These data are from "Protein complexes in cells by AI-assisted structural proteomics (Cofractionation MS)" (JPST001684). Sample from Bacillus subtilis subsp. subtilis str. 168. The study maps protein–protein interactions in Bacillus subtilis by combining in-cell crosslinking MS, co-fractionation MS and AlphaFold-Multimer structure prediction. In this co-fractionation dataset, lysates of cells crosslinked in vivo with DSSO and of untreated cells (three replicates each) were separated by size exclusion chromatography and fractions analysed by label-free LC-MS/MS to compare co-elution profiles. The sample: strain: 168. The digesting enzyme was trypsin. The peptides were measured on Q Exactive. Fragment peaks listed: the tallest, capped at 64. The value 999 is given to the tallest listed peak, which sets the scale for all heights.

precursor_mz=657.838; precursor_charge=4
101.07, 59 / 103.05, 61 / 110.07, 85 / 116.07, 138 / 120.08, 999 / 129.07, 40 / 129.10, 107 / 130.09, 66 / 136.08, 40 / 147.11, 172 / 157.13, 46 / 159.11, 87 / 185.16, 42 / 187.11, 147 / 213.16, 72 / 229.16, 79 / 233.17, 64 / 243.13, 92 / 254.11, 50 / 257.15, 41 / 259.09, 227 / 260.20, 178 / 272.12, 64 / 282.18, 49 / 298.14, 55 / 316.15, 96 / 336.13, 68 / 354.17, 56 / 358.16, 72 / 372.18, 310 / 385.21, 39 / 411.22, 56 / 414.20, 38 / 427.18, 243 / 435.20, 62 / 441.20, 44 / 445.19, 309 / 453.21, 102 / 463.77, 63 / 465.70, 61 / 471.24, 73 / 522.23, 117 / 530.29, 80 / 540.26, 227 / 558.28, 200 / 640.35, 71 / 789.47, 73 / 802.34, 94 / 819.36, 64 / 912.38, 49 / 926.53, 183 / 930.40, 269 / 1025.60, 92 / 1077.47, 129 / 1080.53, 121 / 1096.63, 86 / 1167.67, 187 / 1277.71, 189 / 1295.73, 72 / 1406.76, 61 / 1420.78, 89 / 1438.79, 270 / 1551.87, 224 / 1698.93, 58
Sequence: ESHVSFDQFLE[Methyl]QAAVHSTELVLK
Confidence in the match: 0.90
Monoisotopic mass: 2627.3231 Da
Share of listed intensity explained: 61%
Backbone bonds with an ion: 13 of 22
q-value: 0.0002
From protein: 5'-methylthioadenosine/S-adenosylhomocysteine nucleosidase (mtnN, O32028)
Species: Bacillus subtilis
Observed mass: 2627.323 Da
Stretches of unproven order: E1-V4, S5-D7, S17-V21
Assigned peaks: y1 = 147.11 | y2 = 260.20 | y7 = 789.47 | y8 = 926.53 | y8++ = 463.77 | y9 = 1025.60 | y10 = 1096.63 | y11 = 1167.67 | y12 = 1295.73 | y13 = 1438.79 | y14 = 1551.87 | y15 = 1698.93 | b4 = 453.21 | b7 = 802.34 | b8 = 930.40 | b8++ = 465.70 | b9 = 1077.47 | y1-H2O = 129.10 | y1-NH3 = 130.09 | y13-H2O = 1420.78 | b3-H2O = 336.13 | b4-H2O = 435.20 | b5-H2O = 522.23 | b8-H2O = 912.38 | internal-VS-CO = 159.11 | internal-LV-CO = 185.16 | internal-VS = 187.11 | internal-LV = 213.16 | internal-LE[Methyl]-CO = 229.16 | internal-EL = 243.13 | internal-E[Methyl]Q-H2O = 254.11 | internal-LE[Methyl] = 257.15 | internal-E[Methyl]Q = 272.12 | internal-LE[Methyl]Q = 385.21 | internal-E[Methyl]QAA = 414.20 | Imm-Q = 101.07 | Imm-H = 110.07 | Imm-F = 120.08